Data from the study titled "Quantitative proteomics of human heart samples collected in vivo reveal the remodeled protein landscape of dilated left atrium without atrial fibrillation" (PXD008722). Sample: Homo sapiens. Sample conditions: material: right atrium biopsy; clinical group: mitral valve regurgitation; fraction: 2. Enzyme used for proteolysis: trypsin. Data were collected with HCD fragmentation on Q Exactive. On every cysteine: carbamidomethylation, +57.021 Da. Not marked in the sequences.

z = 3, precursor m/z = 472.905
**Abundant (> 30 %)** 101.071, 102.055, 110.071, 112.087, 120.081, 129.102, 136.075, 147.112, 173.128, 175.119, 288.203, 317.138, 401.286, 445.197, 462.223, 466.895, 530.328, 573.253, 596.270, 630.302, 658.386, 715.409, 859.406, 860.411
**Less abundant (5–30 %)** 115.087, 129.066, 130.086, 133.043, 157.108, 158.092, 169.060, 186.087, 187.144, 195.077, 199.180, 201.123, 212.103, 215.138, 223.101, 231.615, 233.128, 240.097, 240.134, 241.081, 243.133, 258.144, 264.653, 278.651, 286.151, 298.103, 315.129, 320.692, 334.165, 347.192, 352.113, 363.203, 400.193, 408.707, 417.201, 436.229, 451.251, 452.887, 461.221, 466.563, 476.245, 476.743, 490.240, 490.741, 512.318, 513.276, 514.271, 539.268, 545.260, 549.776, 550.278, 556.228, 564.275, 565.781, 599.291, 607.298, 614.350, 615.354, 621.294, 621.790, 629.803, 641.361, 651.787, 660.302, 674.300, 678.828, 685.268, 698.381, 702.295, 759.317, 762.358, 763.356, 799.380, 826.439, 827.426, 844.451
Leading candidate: RCQQEGQELLR
Match confidence: 99%
Next best: -
Bonds covered: 9 of 10
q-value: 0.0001
Measured neutral mass: 1415.693 Da
Order taken from the database: R1-C2
Assignments: Imm-Q at 101.071 | Imm-E at 102.055 | Imm-R-NH3 at 112.087 | Imm-C(cam) at 133.043 | y1-H2O at 157.108 | y1-NH3 at 158.092 | y1 at 175.119 | b3++ at 223.101 | y2 at 288.203 | QEG internal at 315.129 | b2 at 317.138 | y5-H2O++ at 320.692 | y3 at 401.286 | a3 at 417.201 | b3 at 445.197 | y4-H2O at 512.318 | y4 at 530.328 | a4 at 545.260 | b4-NH3 at 556.228 | b4 at 573.253 | b10++ at 621.790 | y5-NH3 at 641.361 | y5 at 658.386 | a5 at 674.300 | b5-NH3 at 685.268 | y6-NH3 at 698.381 | b5 at 702.295 | y6 at 715.409 | b6 at 759.317 | y7-H2O at 826.439 | y7-NH3 at 827.426 | y7 at 844.451